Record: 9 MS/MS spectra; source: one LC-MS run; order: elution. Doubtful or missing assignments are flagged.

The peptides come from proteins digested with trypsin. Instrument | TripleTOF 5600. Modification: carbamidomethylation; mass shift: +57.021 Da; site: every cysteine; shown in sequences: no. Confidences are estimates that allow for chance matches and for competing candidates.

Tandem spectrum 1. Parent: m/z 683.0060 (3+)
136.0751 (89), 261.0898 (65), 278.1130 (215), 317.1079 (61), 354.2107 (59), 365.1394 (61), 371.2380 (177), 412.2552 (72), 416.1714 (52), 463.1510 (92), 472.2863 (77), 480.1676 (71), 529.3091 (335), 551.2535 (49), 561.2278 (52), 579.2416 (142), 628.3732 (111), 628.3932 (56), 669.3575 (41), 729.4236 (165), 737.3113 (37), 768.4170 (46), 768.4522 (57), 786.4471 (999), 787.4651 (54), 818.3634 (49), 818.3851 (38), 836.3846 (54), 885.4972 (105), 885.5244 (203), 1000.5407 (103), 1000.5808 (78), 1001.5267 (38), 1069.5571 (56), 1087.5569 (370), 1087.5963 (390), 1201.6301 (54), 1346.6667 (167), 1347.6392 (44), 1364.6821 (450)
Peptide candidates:
1) AAEEAAPPAPTATAEGEAPPAK, low
Measured neutral mass: 2045.996 Da
Ions assigned:
ion	m/z
y4	412.26
y7	669.36

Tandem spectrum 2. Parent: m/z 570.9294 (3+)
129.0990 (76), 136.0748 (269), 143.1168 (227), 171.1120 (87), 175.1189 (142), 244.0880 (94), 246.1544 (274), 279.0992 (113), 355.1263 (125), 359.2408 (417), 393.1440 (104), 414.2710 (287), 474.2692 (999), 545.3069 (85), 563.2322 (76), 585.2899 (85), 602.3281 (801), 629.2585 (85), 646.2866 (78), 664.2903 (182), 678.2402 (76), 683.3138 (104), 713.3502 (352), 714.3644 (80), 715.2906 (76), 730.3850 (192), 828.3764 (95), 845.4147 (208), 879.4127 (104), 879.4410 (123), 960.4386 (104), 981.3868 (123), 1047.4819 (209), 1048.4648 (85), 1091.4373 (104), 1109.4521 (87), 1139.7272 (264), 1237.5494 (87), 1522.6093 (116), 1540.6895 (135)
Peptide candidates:
1) GLYDNTSDDQQDIAR, fairly high
Backbone bonds with an ion: 10 of 14
Measured neutral mass: 1709.766 Da
Ions assigned:
ion	m/z
y4	474.27
y5	602.33
y3	359.24
y6-NH3	713.35
y2	246.15
immonium Y	136.07
a2	143.12
y9	1047.48
y7	845.41
y6	730.39
b6	664.29
y1	175.12
b9	981.39
int. YD	279.10
b10-H2O	1091.44
int. YDN	393.14
y8	960.44
y7-NH3	828.38
b2	171.11
b10	1109.45
y5-NH3	585.29
b6-H2O	646.29

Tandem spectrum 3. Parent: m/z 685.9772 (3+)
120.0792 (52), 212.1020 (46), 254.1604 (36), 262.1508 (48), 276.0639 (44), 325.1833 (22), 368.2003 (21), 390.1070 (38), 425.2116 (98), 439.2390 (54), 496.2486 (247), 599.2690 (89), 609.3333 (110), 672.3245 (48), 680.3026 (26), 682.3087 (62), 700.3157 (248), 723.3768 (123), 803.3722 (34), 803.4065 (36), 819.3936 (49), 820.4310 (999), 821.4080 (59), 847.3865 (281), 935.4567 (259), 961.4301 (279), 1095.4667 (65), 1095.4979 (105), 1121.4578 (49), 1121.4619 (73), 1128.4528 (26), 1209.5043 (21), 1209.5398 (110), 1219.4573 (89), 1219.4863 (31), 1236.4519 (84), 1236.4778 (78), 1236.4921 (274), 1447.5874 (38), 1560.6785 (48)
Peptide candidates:
1) RPNACTFNCDPNIAYSR, high
Backbone bonds with an ion: 14 of 16
Measured neutral mass: 2054.910 Da
Ions assigned:
ion	m/z
y7	820.43
b7	847.39
b8	961.43
b10	1236.49
y8	935.46
b6	700.32
y4	496.25
y6	723.38
y5	609.33
y10	1209.54
y9	1095.50
y3	425.21
b5	599.27
b10-NH3	1219.46
b9	1121.46
b6-H2O	682.31
b4	439.24
immonium F	120.08
a7	819.39
a6	672.32
y2	262.15
b13	1560.68
int. PN	212.10
int. CD	276.06
int. NCD	390.11
b12	1447.59
b2	254.16
y7-NH3	803.41
prec-NH3³⁺	680.30
b3	368.20

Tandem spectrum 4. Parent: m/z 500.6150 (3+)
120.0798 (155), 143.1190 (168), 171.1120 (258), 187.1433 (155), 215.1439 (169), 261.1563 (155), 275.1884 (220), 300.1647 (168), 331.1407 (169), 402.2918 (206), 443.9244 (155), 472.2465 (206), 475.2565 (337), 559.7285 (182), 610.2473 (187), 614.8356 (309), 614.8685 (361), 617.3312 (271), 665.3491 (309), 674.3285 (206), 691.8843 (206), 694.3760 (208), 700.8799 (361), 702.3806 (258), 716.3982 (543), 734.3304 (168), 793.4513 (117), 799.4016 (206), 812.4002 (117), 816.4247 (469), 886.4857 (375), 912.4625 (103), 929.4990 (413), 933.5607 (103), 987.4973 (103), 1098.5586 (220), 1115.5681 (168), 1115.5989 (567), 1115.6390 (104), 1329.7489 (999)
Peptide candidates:
1) VATLWLNNADVRK, high
Backbone bonds with an ion: 8 of 12
Measured neutral mass: 1498.823 Da
Ions assigned:
ion	m/z
y11	1329.75
y9	1115.60
y7	816.42
y8	929.50
y12²⁺	700.88
y10²⁺	614.84
y11²⁺	665.35
b2	171.11
y6	702.38
b10	1098.56
y12-H2O²⁺	691.88
y7-NH3	799.40
a2	143.12

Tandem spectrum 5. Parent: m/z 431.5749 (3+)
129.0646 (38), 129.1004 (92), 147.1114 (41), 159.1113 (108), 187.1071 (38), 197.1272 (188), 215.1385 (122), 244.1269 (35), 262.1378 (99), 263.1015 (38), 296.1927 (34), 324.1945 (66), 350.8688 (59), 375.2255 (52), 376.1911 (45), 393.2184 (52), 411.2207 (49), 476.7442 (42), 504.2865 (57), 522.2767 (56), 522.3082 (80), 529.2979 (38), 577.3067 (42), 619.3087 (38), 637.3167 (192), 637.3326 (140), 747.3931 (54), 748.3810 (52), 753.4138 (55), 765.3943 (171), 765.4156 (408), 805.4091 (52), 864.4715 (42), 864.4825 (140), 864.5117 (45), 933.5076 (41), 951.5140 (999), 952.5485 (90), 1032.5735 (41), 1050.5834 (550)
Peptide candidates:
1) EIVSVKDFIDK, high
Backbone bonds with an ion: 8 of 10
Measured neutral mass: 1291.703 Da
Ions assigned:
ion	m/z
y8	951.51
y9	1050.58
y6	765.42
y5	637.32
y7	864.48
a2	215.14
int. VS-CO	159.11
y2	262.14
b3-H2O	324.19
y9³⁺	350.87
y4-H2O	504.29
b7-H2O	753.41
y6-H2O	747.39
y3	375.23
y6-NH3	748.38
b4-H2O	411.22
y1	147.11
y8-H2O	933.51
y9-H2O	1032.57
int. VS	187.11
y5-H2O	619.31
int. DF	263.10
y2-H2O	244.13

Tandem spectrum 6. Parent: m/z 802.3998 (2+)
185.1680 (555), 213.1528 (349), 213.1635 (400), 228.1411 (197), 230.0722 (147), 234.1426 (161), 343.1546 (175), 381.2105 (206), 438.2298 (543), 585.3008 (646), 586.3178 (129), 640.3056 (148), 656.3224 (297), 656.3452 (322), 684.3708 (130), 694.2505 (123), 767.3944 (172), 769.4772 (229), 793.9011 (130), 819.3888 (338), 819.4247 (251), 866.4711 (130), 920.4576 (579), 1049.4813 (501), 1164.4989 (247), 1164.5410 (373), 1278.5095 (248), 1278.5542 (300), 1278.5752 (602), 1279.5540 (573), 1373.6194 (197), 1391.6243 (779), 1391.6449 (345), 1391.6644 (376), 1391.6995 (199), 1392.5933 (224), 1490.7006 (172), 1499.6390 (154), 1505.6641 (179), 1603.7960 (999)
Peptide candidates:
1) LVLNDETYAFGFSK, high
Backbone bonds with an ion: 12 of 13
Measured neutral mass: 1602.785 Da
Ions assigned:
ion	m/z
prec	1603.80
y5	585.30
y8	920.46
a2	185.17
y4	438.23
y9	1049.48
b2	213.16
y10	1164.54
y12	1391.64
y7	819.39
y6	656.35
y11	1278.55
y3	381.21
y12-H2O	1373.62
b7-H2O	767.39
y13	1490.70
y2	234.14
prec-NH3²⁺	793.90

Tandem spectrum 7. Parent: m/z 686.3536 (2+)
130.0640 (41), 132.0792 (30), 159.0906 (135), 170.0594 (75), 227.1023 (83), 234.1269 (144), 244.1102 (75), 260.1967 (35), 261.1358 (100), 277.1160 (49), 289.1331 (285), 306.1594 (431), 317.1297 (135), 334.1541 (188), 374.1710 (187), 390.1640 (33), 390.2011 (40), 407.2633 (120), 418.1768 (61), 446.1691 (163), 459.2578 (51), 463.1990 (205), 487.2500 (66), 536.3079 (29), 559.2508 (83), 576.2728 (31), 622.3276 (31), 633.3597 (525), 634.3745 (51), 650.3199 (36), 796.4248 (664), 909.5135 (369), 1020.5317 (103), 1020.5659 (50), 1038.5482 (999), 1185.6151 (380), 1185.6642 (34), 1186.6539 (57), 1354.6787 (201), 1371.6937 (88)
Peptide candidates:
1) WFEIYPEFLK, high
Backbone bonds with an ion: 8 of 9
Measured neutral mass: 1370.693 Da
Ions assigned:
ion	m/z
y8	1038.55
y6	796.42
y5	633.36
a2	306.16
y9	1185.62
y7	909.51
b3	463.20
b2	334.15
int. PEF	374.17
immonium W	159.09
y3	407.26
y8-H2O	1020.53
prec	1371.69
int. PE	227.10
int. FE	277.12
y6-NH3²⁺	390.20
y2	260.20
int. YPE	390.16
y4	536.31

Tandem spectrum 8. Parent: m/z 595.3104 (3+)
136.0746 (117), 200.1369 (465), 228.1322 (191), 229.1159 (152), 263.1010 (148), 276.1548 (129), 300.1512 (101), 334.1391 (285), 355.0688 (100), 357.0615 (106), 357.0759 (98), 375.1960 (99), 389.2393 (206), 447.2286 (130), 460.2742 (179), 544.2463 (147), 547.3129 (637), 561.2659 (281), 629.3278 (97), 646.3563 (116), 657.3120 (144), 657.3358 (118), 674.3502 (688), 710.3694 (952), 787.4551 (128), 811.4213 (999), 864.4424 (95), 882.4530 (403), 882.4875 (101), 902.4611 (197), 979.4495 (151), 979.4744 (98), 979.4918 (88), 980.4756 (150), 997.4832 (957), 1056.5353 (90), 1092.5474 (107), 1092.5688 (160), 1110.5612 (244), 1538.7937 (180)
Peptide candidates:
1) NLFDALLDATYSALEK, high
Backbone bonds with an ion: 12 of 15
Measured neutral mass: 1782.909 Da
Ions assigned:
ion	m/z
y7	811.42
y9	997.48
y6	710.37
b6	674.35
y5	547.31
a2	200.14
y8	882.45
int. FDA	334.14
b5	561.27
y10	1110.56
y3	389.24
b8	902.46
b2	228.13
y4	460.27
int. LD	229.12
int. FD	263.10
b5-NH3	544.25
y2	276.15
immonium Y	136.07
a6	646.36
y10-H2O	1092.55
b3	375.20
y9-H2O	979.47
y8-H2O	864.44
b10-H2O	1056.54

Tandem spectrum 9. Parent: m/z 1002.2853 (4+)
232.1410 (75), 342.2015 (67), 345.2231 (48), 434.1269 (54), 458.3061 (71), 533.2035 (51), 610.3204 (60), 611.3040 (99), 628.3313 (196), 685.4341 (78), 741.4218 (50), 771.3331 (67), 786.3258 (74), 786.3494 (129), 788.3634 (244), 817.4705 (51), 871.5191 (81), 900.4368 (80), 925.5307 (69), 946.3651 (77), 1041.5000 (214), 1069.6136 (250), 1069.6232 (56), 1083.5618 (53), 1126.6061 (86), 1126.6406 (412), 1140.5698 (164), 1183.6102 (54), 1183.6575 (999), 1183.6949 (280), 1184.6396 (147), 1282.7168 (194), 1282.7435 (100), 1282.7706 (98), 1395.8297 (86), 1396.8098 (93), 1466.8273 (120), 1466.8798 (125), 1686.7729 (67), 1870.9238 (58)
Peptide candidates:
1) TALENVCPGVVSCADILALASEIGVALVGGPTWQVLLGR, fairly high
Backbone bonds with an ion: 17 of 38
Measured neutral mass: 4005.112 Da
Ions assigned:
ion	m/z
y11	1183.66
y10	1126.64
y9	1069.61
b7	788.36
b10	1041.50
b6	628.33
y12	1282.72
b11	1140.57
y14	1466.83
b6-NH3	611.30
y13	1395.83
y7	871.52
y6	685.43
y2	232.14
y4	458.31
int. DIL	342.20
b7-NH3	771.33
b16	1686.77
b6-H2O	610.32
b18	1870.92
y3	345.22